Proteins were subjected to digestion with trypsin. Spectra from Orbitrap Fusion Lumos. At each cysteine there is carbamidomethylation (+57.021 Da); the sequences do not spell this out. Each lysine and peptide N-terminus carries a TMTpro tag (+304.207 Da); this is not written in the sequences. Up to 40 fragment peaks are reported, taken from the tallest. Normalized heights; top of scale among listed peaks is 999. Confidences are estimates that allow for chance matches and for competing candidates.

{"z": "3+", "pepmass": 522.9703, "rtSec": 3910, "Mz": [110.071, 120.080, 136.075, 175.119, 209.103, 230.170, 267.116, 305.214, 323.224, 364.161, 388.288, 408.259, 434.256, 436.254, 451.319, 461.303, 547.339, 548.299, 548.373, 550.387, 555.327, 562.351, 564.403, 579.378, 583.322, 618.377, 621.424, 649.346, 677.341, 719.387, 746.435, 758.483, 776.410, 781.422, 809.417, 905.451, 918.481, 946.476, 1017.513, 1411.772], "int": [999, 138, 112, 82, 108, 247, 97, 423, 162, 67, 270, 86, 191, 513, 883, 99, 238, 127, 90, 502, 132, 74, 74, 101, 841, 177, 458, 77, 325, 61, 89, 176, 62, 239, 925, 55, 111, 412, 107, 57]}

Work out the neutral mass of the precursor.
M = (m/z − 1.00728) × 3 = 1565.889 Da.

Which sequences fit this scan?
MFPEHAVK (secure)

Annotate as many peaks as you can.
[(451.319, "y1+"), (550.387, "y2+"), (621.424, "y3+"), (758.483, "y4+"), (436.254, "b1+"), (583.322, "b2+"), (809.417, "b4+"), (946.476, "b5+"), (1017.513, "b6+"), (408.259, "a1+"), (555.327, "a2+"), (781.422, "a4+"), (918.481, "a5+"), (209.103, "internal-HA"), (364.161, "internal-PEH"), (110.071, "H immonium"), (120.080, "F immonium"), (305.214, "tag ion")]

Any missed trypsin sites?
None present.

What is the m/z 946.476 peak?
Peak at m/z 946.476, assigned b5+: the first 5 residues (MFPEH), charge 1+.

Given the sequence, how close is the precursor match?
By calculation the m/z is 522.9701, which means an error of +0.4 ppm.